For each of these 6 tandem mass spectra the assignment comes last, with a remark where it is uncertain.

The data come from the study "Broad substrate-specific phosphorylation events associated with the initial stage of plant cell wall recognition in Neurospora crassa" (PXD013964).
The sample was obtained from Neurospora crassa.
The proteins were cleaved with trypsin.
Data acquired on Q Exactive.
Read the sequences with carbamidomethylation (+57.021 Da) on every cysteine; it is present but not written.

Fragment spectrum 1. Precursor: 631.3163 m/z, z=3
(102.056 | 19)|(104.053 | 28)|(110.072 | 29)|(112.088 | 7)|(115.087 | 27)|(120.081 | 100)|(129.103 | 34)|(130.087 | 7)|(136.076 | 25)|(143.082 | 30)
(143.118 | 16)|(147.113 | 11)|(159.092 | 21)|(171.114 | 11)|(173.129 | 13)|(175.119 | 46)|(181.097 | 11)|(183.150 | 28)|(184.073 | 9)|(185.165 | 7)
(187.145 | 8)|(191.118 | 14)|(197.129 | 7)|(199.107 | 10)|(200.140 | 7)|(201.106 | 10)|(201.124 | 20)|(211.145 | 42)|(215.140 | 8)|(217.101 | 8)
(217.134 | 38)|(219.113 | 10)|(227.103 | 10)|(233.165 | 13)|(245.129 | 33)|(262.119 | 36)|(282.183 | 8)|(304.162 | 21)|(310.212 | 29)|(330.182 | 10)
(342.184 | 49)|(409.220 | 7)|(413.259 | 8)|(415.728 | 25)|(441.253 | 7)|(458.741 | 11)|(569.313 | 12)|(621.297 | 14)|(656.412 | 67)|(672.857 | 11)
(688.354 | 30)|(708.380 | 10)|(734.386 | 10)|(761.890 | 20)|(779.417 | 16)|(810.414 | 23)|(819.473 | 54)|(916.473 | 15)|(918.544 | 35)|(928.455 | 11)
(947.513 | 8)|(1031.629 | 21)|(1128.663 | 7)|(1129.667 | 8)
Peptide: AAEPFISMVDQIREER with an M+1 precursor
Chance of being right: 90%
Competing matches: nothing close
Formula: C81H131N23O27S; Protein's organism: Neurospora crassa
Annotated peaks: 120.081: Imm-F, 175.119: y1, 688.354: y11(2+), 143.082: b2, 104.053: Imm-M, 115.087: a2, 415.728: y6(2+), 810.414: y13(2+), 304.162: y2, 761.890: y12(2+), 102.056: Imm-E, 928.455: b9-18, 112.088: Imm-R-17

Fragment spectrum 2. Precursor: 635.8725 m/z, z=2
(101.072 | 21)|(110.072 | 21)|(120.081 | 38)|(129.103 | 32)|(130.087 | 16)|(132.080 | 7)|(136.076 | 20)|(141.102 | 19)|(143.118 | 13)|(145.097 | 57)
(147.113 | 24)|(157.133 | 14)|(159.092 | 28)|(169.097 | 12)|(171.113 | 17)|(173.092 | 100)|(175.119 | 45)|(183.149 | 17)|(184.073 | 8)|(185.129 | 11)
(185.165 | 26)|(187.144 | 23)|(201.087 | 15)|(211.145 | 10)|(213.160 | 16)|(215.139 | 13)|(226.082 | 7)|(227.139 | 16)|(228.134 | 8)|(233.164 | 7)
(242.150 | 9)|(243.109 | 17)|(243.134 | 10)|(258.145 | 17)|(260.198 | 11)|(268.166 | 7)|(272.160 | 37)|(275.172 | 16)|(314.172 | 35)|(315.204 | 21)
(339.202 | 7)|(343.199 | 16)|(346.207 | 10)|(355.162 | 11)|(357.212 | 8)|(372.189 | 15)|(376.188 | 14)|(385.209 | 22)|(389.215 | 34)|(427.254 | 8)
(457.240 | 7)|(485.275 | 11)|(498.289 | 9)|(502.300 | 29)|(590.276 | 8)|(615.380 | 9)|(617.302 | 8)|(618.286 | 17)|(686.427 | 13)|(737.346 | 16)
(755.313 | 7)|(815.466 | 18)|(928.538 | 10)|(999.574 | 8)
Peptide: none found

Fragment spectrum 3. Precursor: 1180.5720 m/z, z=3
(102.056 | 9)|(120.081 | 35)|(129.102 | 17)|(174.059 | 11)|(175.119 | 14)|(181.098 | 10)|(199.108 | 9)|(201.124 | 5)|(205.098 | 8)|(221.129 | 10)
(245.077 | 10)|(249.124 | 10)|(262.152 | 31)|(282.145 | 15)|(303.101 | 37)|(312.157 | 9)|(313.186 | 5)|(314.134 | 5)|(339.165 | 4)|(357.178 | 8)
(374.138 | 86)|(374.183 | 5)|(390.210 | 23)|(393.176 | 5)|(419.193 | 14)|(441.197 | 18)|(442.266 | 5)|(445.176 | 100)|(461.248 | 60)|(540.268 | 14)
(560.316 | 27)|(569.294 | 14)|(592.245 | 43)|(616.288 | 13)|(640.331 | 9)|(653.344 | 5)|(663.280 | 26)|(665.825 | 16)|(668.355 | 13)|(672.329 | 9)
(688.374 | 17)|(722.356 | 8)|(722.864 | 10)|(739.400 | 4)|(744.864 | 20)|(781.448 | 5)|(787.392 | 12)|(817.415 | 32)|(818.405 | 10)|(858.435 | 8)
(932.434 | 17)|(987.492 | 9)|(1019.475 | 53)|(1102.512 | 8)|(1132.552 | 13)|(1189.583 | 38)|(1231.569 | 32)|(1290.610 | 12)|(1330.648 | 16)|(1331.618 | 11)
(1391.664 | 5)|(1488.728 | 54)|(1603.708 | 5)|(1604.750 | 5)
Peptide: no peptide assigned

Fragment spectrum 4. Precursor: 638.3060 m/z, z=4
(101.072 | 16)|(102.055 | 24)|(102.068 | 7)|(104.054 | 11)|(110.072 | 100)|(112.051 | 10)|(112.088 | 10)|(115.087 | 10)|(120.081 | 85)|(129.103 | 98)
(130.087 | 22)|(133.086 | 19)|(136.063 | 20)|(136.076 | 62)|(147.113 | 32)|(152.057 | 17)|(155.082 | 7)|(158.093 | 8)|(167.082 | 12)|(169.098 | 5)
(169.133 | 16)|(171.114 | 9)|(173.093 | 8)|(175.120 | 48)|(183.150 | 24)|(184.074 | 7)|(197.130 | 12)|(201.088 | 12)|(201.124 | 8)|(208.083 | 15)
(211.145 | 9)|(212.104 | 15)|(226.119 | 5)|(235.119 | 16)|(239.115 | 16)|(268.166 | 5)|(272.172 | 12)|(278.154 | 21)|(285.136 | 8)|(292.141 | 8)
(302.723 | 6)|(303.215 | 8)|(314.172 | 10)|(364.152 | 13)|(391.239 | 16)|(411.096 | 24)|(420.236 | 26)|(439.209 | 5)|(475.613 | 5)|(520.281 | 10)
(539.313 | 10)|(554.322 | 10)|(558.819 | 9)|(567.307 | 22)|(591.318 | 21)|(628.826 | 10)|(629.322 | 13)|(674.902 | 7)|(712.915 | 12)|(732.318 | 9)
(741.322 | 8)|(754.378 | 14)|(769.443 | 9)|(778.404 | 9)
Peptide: KGPHFPNPLRS(+79.97)PSDGQYAELMK with an M+1 precursor
Chance of being right: 70%
Competing matches: KGPHFPNPLRSPS(+79.97)DGQYAELMK with an M+1 precursor (prob. 15%)
Too few site-determining ions to place the modification firmly.
Protein's organism: Neurospora crassa
Annotated peaks (best match): 110.072: Imm-H, 129.103: y1-18, 120.081: Imm-F, 136.076: Imm-Y, 147.113: y1, 420.236: b4, 102.055: Imm-E, 183.150: PL-28 internal, 567.307: b5, 130.087: y1-17, 591.318: y5, 278.154: y2, 133.086: b3-18(2+), 235.119: PH internal, 101.072: Imm-Q, 391.239: y3, 212.104: PN internal, 754.378: y6, 364.152: YAE internal, 201.088: AE internal, 104.054: Imm-M, 314.172: AEL internal, 112.088: Imm-R-17, 539.313: a5, 520.281: y4, 211.145: PL internal, 778.404: b7, 292.141: GPH internal, 173.093: AE-28 internal, 285.136: HF internal, 155.082: GP internal, 439.209: GPHF internal, 169.098: b2-17

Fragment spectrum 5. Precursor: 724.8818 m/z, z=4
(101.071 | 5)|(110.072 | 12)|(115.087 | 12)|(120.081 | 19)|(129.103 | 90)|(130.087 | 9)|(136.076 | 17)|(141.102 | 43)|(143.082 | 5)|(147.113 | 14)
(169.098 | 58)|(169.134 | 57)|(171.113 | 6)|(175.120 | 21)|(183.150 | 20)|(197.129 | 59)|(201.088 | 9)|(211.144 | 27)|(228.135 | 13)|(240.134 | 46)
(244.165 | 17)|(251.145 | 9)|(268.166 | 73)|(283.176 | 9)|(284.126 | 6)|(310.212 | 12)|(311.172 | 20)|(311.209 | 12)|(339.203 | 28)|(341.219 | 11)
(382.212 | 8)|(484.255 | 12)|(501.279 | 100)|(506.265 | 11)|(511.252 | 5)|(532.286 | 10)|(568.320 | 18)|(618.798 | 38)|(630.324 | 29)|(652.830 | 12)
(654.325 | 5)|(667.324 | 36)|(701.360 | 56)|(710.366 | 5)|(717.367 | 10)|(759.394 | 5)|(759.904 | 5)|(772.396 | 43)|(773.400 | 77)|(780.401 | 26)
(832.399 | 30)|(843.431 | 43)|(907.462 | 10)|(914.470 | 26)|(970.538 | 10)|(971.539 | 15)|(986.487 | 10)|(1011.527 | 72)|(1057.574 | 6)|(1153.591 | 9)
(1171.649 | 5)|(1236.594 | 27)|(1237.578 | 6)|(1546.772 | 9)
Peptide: VKGDLGHEAEEAPLVPVAAPAAAAEPAASR with an M+2 precursor
Chance of being right: 90%
Competing matches: nothing close
Formula: C126H204N36O42; Protein's organism: Neurospora crassa
Annotated peaks: 501.279: y5, 773.400: b15(2+), 268.166: b3-17, 1011.527: y11, 197.129: VP internal, 169.098: AP internal, 169.134: VP-28 internal, 701.360: y7, 240.134: AAP internal, 772.396: y8, 843.431: y9, 141.102: AP-28 internal, 618.798: b12(2+), 667.324: b13(2+), 630.324: y6, 339.203: PVAA internal, 211.144: b2-17, 1236.594: b12, 914.470: y10, 175.120: y1, 311.172: AAPA internal, 115.087: AA-28 internal, 484.255: y5-17, 310.212: PLV internal, 110.072: Imm-H, 506.265: y11(2+), 907.462: b9, 1153.591: y13, 201.088: EA internal, 251.145: y5(2+), 382.212: b4-18, 171.113: LG internal, 511.252: PAAAAE internal, 143.082: AA internal

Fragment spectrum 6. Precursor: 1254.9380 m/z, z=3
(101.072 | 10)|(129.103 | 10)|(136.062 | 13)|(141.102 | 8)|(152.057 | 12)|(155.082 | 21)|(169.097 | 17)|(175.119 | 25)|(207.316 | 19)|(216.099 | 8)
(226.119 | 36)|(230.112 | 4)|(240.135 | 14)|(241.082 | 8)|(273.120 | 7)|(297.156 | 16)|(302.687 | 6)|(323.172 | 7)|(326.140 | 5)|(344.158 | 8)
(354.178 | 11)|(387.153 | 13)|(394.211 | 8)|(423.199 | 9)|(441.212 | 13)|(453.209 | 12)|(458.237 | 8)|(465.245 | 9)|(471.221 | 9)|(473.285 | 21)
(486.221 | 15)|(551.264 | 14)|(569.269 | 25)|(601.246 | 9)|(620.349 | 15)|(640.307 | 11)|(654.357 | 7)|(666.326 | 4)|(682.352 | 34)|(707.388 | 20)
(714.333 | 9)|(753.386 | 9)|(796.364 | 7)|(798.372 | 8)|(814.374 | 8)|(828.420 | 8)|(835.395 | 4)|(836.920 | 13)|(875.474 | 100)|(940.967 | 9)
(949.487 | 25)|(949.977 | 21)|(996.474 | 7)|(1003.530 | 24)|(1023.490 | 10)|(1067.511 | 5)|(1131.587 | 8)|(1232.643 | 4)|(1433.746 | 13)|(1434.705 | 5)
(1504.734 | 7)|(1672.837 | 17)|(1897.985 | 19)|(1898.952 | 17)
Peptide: TGSGS(+79.97)VSANASIAPGAAGSQIPGAPAASNTQQPASFGQLR with an M+1 precursor
Chance of being right: 30%
Competing matches: TGS(+79.97)GSVSANASIAPGAAGSQIPGAPAASNTQQPASFGQLR with an M+1 precursor (prob. 20%); TGSGSVS(+79.97)ANASIAPGAAGSQIPGAPAASNTQQPASFGQLR with an M+1 precursor (prob. 20%); T(+79.97)GSGSVSANASIAPGAAGSQIPGAPAASNTQQPASFGQLR with an M+1 precursor (prob. 10%); something unlisted (prob. 20%)
Too few site-determining ions to place the modification firmly.
Annotated peaks (best match): 875.474: y8, 226.119: APG internal, 175.119: y1, 949.487: y19(2+), 1003.530: y9, 473.285: y4, 707.388: y6, 1897.985: y19, 1672.837: y16, 297.156: QPA internal, 620.349: y5, 240.135: APA internal, 836.920: y16(2+), 441.212: PAASN internal, 354.178: QQP internal, 101.072: Imm-Q, 465.245: PGAPAA internal, 940.967: y19-17(2+), 471.221: b6-98, 1131.587: y10, 828.420: y16-17(2+), 216.099: AGS internal, 344.158: NTQ internal, 394.211: PGAPA internal, 814.374: b10-98, 273.120: SAN internal, 1504.734: y14, 323.172: PGAP internal, 1232.643: y11, 230.112: AAS internal